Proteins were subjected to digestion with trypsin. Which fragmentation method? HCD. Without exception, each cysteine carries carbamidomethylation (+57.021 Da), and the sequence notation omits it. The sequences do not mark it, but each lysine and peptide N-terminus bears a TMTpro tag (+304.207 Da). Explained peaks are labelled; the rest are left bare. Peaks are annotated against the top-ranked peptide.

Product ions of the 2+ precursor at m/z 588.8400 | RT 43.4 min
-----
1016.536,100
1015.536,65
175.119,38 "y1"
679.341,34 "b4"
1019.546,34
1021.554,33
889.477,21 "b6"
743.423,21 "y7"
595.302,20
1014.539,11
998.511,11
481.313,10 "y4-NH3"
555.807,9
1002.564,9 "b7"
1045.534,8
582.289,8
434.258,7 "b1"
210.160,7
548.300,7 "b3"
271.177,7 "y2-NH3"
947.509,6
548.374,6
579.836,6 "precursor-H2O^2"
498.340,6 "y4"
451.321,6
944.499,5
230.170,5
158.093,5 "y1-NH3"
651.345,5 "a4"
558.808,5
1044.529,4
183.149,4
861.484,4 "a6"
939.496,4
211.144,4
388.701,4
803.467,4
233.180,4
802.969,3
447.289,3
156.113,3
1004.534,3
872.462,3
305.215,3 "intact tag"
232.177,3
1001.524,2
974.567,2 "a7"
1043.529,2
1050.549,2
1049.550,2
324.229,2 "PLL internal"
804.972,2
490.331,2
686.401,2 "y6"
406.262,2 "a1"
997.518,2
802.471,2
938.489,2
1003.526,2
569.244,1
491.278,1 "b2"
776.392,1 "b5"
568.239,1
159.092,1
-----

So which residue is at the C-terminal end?
It is arginine (R).

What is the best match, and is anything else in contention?
1) EGGMPLLR: confident, 99%

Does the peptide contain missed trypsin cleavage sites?
None were missed.

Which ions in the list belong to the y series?
y1, y4, y6 and y7.